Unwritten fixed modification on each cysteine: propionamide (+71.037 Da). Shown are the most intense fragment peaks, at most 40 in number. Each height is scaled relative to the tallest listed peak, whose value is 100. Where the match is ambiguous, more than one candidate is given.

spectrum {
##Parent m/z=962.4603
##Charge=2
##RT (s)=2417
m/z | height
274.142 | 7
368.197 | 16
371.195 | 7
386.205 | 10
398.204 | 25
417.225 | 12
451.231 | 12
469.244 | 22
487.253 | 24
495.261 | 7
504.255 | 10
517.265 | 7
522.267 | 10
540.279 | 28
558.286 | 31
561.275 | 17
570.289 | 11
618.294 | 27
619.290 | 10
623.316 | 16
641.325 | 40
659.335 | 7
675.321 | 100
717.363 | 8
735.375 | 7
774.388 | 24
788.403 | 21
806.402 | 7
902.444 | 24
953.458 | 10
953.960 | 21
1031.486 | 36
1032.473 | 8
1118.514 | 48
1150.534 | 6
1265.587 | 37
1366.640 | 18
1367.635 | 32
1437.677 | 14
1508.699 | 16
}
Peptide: TTAAAAATFSEQVGGGSGGAGR, 0.99
Modified residues: none
Molecular formula: C78H126N26O31
Monoisotopic mass: 1922.9082 Da
Bonds covered: 14 of 21
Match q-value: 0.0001
Taxon: Homo sapiens
Specificity: one end was not made by the enzyme
Peak annotations: [(274.142, "b3"), (398.204, "b5-H2O"), (417.225, "y5"), (469.244, "b6-H2O"), (487.253, "b6"), (504.255, "y6"), (540.279, "b7-H2O"), (558.286, "b7"), (561.275, "y7"), (618.294, "y8"), (641.325, "b8-H2O"), (659.335, "b8"), (675.321, "y9"), (774.388, "y10"), (788.403, "b9-H2O"), (806.402, "b9"), (902.444, "y11"), (953.458, "prec-H2O²⁺"), (953.960, "prec-NH3²⁺"), (1031.486, "y12"), (1118.514, "y13"), (1150.534, "b12"), (1265.587, "y14"), (1366.640, "y15"), (1437.677, "y16"), (1508.699, "y17")]

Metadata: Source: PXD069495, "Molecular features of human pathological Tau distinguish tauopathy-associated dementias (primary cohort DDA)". Sample source (organism): Homo sapiens. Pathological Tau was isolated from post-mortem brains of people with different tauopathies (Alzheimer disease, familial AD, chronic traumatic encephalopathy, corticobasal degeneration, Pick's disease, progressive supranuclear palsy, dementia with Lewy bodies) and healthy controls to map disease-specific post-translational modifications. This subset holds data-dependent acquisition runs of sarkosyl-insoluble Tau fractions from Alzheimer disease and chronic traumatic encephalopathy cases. Sample conditions: material: cerebral cortex; clinical group: Alzheimer disease; extract: sarkosyl-insoluble fraction. Protein digestion was performed with trypsin. The mass spectrometer used for acquisition was timsTOF Pro.